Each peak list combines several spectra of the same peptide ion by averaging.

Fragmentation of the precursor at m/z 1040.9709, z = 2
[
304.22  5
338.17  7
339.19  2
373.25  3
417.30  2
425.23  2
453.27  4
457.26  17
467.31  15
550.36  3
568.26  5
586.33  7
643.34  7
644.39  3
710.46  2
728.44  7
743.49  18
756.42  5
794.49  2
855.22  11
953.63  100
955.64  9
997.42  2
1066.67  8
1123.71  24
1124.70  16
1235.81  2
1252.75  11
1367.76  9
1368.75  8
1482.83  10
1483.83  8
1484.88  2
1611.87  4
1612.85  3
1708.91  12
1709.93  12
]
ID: ENEPEDDEGLPIYLYER (99%)
Intensity explained: 76% | Bond coverage: 11 of 16 | Residues the ladder does not order: E1-E3, P11-I12, Y13-L14, E16-R17
Interpreted peaks: 304.22 = y2; 467.31 = y3; 743.49 = y5; 953.63 = y7; 1066.67 = y8; 1123.71 = y9; 1252.75 = y10; 1367.76 = y11; 1482.83 = y12; 1611.87 = y13; 1708.91 = y14; 855.22 = y14(2+); 373.25 = b3; 1235.81 = y10-NH3; 453.27 = b4-NH3; 997.42 = b9-H2O; 1124.70 = y9 M+1; 1368.75 = y11 M+1; 1612.85 = y13 M+1; 1709.93 = y14 M+1

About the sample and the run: Source species: Zea mays. Precursor fragmentation: HCD. Fragment m/z values are accurate only to about 0.5.